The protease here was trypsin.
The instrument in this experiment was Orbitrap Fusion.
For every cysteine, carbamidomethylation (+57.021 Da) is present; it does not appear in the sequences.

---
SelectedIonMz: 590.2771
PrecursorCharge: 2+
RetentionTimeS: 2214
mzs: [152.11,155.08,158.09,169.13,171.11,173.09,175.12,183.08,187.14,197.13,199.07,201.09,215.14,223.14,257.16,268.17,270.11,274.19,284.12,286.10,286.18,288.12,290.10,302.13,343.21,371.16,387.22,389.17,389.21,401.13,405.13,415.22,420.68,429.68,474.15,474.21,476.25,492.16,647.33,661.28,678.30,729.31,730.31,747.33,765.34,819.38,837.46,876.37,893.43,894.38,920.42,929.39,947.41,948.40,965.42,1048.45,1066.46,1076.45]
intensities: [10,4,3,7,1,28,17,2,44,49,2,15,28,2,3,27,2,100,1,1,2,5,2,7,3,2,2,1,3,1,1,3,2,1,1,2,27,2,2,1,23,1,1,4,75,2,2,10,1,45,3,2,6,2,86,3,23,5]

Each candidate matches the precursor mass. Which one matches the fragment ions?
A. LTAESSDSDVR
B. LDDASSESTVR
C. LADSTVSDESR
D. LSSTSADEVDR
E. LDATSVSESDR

LTAESSDSDVR, choice A.

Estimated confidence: near certain
What each peak is: 155.08 -> TA-H2O internal | 158.09 -> y1-NH3 | 173.09 -> TA internal | 175.12 -> y1 | 183.08 -> AE-H2O internal | 187.14 -> a2 | 197.13 -> b2-H2O | 201.09 -> AE internal | 215.14 -> b2 | 257.16 -> y2-NH3 | 268.17 -> b3-H2O | 270.11 -> AES-H2O internal | 274.19 -> y2 | 284.12 -> TAE-H2O internal | 286.18 -> b3 | 288.12 -> AES internal | 290.10 -> SSD internal | 302.13 -> TAE internal | 387.22 -> a4 | 389.17 -> TAES internal | 389.21 -> y3 | 405.13 -> SDSD internal | 415.22 -> b4 | 474.21 -> y9-H2O²⁺ | 476.25 -> y4 | 661.28 -> y6-NH3 | 678.30 -> y6 | 747.33 -> y7-H2O | 765.34 -> y7 | 876.37 -> y8-H2O | 894.38 -> y8 | 947.41 -> y9-H2O | 965.42 -> y9 | 1048.45 -> y10-H2O | 1066.46 -> y10